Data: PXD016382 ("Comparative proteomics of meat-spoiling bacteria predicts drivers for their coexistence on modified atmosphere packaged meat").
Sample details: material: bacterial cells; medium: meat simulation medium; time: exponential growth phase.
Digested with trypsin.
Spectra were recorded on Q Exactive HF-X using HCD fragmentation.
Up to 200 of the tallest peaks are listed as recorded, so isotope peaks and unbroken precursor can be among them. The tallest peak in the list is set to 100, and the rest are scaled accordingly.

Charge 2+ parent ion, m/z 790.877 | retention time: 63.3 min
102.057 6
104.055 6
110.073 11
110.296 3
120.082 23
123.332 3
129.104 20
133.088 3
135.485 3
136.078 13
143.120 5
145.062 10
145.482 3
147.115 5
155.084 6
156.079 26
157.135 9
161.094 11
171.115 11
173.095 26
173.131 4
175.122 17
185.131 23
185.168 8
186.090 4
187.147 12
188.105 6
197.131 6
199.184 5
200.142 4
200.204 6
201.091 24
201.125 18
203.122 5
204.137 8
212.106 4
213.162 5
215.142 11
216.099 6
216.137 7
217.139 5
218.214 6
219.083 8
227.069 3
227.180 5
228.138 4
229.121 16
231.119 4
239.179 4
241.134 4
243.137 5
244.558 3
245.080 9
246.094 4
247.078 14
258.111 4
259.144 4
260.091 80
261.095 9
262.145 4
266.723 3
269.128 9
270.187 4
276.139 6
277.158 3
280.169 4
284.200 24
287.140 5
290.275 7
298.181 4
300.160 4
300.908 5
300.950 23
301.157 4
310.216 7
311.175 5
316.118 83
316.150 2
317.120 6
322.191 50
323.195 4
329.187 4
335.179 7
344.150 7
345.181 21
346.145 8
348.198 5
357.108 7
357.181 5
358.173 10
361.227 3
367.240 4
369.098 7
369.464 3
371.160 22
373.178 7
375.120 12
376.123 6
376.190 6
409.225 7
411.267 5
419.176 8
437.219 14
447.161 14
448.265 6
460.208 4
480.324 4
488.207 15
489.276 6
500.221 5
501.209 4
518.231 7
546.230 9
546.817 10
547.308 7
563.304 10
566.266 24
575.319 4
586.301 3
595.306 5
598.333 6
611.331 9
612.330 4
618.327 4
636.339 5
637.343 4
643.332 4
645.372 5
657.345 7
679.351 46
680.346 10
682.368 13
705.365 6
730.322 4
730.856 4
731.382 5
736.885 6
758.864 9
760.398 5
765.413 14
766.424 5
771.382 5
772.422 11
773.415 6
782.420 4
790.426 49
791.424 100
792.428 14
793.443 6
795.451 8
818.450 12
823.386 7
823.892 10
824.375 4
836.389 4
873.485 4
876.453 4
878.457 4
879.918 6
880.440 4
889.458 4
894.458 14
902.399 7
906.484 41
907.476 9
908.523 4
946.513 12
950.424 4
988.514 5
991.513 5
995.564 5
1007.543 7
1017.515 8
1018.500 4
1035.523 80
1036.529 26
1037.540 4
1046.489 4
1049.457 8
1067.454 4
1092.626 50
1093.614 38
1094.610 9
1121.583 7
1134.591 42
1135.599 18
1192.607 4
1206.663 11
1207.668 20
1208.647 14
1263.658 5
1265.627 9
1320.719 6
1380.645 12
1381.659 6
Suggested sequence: AEDMVENIIEDFR (0.99)
Theoretical neutral mass: 1579.7188 Da | Bonds covered: 10 of 12 | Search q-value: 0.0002 | Measured neutral mass: 1579.739 Da | Stretches of unproven order: A1-E2, N7-I8
Fragment annotation:
  102.057 Imm-E
  104.055 Imm-M
  120.082 Imm-F
  173.095 a2+
  175.122 y1+
  201.091 b2+
  316.118 b3+
  317.120 b3+ isotope
  322.191 y2+
  323.195 y2+ isotope
  346.145 internal DMV
  357.181 internal ENI
  376.123 internal EDM
  437.219 y3+
  447.161 b4+
  546.230 b5+
  566.266 y4+
  679.351 y5+
  889.458 y7-NH3+
  902.399 b8+
  906.484 y7+
  1017.515 y8-H2O+
  1018.500 y8-NH3+
  1035.523 y8+
  1036.529 y8+ isotope
  1037.540 y8+ 2nd isotope
  1134.591 y9+
  1135.599 y9+ isotope
  1265.627 y10+
Likely interfering peptide: SGDIDPSLIAYLMGK, charge 2, m/z 790.42; its peaks: b2+ 145.062, y1+ 147.115, y2+ 204.137, b3+ 260.091, y3+ 335.179, b4+ 373.178, y4+ 448.265, b5+ 488.207, y5+ 611.331, y6+ 682.368, y7+ 795.451, y10+ 1092.626